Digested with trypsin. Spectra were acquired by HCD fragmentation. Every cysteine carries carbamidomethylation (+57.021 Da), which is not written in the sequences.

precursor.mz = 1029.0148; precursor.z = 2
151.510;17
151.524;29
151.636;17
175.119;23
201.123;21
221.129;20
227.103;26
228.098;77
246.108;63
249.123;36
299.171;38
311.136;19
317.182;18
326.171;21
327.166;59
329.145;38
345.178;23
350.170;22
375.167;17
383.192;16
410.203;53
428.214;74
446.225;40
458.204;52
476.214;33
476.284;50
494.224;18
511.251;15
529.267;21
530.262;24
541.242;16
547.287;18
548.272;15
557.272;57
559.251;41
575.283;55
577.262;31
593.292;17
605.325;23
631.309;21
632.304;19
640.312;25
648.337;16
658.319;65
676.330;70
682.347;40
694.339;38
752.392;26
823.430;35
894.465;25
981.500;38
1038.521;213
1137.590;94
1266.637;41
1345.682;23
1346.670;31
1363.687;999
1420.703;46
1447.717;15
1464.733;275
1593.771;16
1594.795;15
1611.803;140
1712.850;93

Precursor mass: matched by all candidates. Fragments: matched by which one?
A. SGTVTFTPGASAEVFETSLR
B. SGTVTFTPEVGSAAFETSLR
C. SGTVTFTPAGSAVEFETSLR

B
b and y ions matched to peaks: 15 for A, 20 for B and 15 for C.

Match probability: 99%
Fragment ions: 175.119 -> y1 | 201.123 -> int. TV | 221.129 -> int. TF-CO | 227.103 -> int. PE | 228.098 -> b3-H2O | 246.108 -> b3 | 249.123 -> int. TF | 317.182 -> a4 | 326.171 -> int. PEV | 327.166 -> b4-H2O | 345.178 -> b4 | 350.170 -> int. TFT | 383.192 -> int. PEVG | 428.214 -> b5-H2O | 446.225 -> b5 | 476.284 -> y4 | 511.251 -> y10-NH3^2 | 575.283 -> b6-H2O | 593.292 -> b6 | 605.325 -> y5 | 676.330 -> b7-H2O | 682.347 -> y13^2 | 694.339 -> b7 | 752.392 -> y6 | 823.430 -> y7 | 894.465 -> y8 | 981.500 -> y9 | 1038.521 -> y10 | 1137.590 -> y11 | 1266.637 -> y12 | 1345.682 -> y13-H2O | 1346.670 -> y13-NH3 | 1363.687 -> y13 | 1447.717 -> y14-NH3 | 1464.733 -> y14 | 1611.803 -> y15 | 1712.850 -> y16